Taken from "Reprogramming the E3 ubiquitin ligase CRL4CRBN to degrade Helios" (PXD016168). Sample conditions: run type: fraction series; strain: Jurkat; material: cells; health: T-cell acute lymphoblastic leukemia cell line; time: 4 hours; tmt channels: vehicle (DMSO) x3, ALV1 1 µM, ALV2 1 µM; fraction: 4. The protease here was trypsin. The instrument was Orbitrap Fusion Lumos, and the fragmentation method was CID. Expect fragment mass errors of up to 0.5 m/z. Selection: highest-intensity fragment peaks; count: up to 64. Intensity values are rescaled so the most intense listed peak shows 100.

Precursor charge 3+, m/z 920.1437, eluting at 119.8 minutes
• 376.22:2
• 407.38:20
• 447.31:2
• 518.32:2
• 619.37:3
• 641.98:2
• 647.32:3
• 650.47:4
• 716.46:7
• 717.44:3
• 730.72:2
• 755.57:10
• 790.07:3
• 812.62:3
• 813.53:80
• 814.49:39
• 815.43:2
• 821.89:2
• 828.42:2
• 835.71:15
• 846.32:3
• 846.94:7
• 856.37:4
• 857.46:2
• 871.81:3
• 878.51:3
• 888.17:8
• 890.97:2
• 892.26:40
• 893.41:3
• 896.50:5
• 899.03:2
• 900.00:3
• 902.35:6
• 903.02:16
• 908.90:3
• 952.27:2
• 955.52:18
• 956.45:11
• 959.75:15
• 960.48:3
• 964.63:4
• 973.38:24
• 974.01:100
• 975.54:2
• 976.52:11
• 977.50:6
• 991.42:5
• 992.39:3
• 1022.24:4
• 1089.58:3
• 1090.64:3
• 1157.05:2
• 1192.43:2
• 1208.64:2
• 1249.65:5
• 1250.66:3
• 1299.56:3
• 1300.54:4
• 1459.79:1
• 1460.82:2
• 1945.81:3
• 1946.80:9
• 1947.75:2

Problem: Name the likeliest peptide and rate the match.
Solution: [TMT6plex]-IC[Carbamidomethyl]SHEVPSC[Carbamidomethyl]PIC[Carbamidomethyl]LYPPTAAK[TMT6plex] (confident, 99%)

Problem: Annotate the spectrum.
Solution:
  813.53 y6
  892.26 b13(2+)
  814.49 y6 iso1
  973.38 b14(2+)
  407.38 y6(2+)
  955.52 b6
  835.71 b12(2+)
  976.52 y7
  956.45 b6 iso1
  755.57 b11(2+)
  716.46 y5
  977.50 y7 iso1
  902.35 y14(2+)
  1249.65 y9
  856.37 b5
  964.63 b14-18(2+)
  1022.24 b15(2+)
  650.47 b9(2+)
  1299.56 b9
  1945.81 b14
  717.44 y5 iso1
  1089.58 y8
  1250.66 y9 iso1
  619.37 y4
  447.31 y2
  857.46 b5 iso1
  376.22 y1
  518.32 y3
  1459.79 y11

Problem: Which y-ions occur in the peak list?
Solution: y1, y2, y3, y4, y5, y6, y7, y8, y9, y11 and y14.

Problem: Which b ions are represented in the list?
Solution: b5, b6, b9, b11, b12, b13, b14 and b15.

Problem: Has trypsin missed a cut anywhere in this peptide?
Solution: None present.

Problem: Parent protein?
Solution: E3 ubiquitin-protein ligase RNF10 (RNF10, Q8N5U6), residues 217 to 236.